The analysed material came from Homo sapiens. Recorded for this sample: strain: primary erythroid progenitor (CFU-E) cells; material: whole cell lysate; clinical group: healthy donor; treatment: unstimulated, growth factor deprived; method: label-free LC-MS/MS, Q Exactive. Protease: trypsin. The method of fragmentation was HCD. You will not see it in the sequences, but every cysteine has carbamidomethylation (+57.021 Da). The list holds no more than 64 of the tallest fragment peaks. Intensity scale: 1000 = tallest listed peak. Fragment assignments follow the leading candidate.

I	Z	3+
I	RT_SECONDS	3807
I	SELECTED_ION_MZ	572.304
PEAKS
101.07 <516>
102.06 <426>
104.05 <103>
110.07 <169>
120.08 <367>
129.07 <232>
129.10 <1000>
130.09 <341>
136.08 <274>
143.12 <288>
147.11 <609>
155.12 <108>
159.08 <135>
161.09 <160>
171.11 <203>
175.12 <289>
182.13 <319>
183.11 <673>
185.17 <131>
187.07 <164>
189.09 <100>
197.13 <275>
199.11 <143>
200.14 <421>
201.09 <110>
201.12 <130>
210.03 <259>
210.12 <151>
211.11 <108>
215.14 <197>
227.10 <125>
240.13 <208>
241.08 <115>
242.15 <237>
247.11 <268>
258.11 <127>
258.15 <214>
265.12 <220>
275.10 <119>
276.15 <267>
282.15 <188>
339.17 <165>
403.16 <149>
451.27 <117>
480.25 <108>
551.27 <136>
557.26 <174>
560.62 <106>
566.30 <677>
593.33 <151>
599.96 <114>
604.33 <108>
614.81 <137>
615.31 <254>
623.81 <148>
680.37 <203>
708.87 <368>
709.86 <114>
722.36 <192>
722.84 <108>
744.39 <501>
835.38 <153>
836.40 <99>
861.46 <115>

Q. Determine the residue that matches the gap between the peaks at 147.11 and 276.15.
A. The observed gap, 129.04, agrees with the residue mass of glutamate (E), 129.04.

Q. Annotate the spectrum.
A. y1 +K (147.11), y2 +E (276.15), y5 +SLQ (604.33), y7 +KE (861.46), y10(2+) +QQE (623.81), y11(2+) +L (680.37), y12(2+) +G (708.87), y13(2+) +A (744.39), y1-H2O (129.10), y1-NH3 (130.09), y2-H2O (258.15), y9-NH3(2+) (551.27), y10-H2O(2+) (614.81), y10-NH3(2+) (615.31), b2-H2O (210.12), b2-NH3 (211.11), b3-NH3 (282.15), b4-NH3 (339.17), b5-H2O (451.27), a1 (101.07), a2 (200.14), parent-H2O(3+) (566.30), int. AGL (242.15), imm. E (102.06)

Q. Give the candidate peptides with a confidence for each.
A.
- QVAGLQQEKESLQEK 99%

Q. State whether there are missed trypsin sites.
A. 1, after K9.